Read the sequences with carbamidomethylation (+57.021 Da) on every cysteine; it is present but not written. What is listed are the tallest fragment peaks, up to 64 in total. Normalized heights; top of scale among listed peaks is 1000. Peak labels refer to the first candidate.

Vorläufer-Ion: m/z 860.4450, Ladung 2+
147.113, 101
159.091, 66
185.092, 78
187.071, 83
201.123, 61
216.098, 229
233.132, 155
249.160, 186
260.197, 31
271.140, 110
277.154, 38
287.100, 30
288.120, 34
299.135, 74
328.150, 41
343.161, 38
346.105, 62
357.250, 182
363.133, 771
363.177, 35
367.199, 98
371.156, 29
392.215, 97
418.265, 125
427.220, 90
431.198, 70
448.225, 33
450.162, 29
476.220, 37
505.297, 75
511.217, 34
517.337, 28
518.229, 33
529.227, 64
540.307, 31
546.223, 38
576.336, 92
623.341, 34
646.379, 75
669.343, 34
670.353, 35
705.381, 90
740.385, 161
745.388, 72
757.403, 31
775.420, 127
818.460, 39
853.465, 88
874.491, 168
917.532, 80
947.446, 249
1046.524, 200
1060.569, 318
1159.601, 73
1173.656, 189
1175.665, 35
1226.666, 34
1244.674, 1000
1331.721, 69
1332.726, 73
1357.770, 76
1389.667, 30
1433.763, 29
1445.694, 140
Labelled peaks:
147.113 → y1
260.197 → y2
418.265 → y4
517.337 → y5
646.379 → y6
775.420 → y7
874.491 → y8
1060.569 → y9
1173.656 → y10
1244.674 → y11
1331.721 → y12
187.071 → b2
288.120 → b3
757.403 → y7-H2O
1226.666 → y11-H2O
371.156 → b4-H2O
529.227 → b6-H2O
159.091 → imm(W)
1332.726 → y12 iso1
Potential peptides: {"GETTSALWVEEVTGLK": 0.99}
Elemental formula: C76H122N18O27; Calculated monoisotopic mass: 1718.8727 Da; Precursor error: +1.6 ppm; Intensity explained: 38%; Backbone bonds with an ion: 13 of 15; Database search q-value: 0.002; Protein's organism: Bdellovibrio bacteriovorus
Probably mixed in: LYGNDLVSDWSDPLK (2+), giving b2 277.154, y3 357.250, y6 745.388, y8 947.446, y10 1159.601, y13 1445.694

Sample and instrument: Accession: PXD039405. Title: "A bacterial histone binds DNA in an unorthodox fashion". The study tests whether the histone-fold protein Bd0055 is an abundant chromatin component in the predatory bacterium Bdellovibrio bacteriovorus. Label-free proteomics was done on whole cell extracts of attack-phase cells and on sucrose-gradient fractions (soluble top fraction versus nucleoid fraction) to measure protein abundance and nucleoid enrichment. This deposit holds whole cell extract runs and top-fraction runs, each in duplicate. The protease used was trypsin. The technique used to fragment the peptides was HCD.